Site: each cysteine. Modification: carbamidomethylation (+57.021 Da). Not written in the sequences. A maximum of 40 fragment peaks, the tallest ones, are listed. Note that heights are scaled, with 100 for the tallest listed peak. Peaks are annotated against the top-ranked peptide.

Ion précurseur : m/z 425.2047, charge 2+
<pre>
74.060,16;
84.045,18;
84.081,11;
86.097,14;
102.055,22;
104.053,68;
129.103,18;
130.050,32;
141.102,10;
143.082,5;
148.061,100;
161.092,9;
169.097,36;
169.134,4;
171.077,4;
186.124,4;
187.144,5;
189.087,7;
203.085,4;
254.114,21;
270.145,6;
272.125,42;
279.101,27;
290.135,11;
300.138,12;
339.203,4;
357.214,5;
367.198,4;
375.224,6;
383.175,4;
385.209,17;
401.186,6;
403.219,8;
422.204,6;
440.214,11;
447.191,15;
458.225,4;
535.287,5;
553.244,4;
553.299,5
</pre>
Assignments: 148.061 (y(1) +E); 279.101 (y(2) +M); 447.191 (y(4) +PA); 189.087 (b(2) +TS); 290.135 (b(3) +T); 403.219 (b(4) +I); 130.050 (y(1)-H2O); 171.077 (b(2)-H2O); 272.125 (b(3)-H2O); 385.209 (b(4)-H2O); 553.299 (b(6)-H2O); 74.060 (a(1)); 161.092 (a(2)); 375.224 (a(4)); 141.102 (int(PA-CO)); 169.097 (int(PA)); 203.085 (int(AM)); 300.138 (int(PAM)); 84.045 (E-H2O immonium); 86.097 (L/I immonium); 102.055 (E immonium); 104.053 (M immonium)
Best match: TSTIPAME
Probability correct: 0.99
Precursor mass error: -0.1 ppm
Bond coverage: 5 of 7
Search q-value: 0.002
Source protein: Acyl-CoA dehydrogenase family member 10 (ACAD10, Q6JQN1)
Residues: 434-441

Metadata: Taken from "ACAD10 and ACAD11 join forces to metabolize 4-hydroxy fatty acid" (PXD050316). The sample was prepared from Homo sapiens. The sample: material: cell lysate affinity pull-down; extract: anti-HA pull-down. Protein cleavage by Glu-C. Mass spectrometer: Orbitrap Fusion Lumos. Fragmentation method: HCD.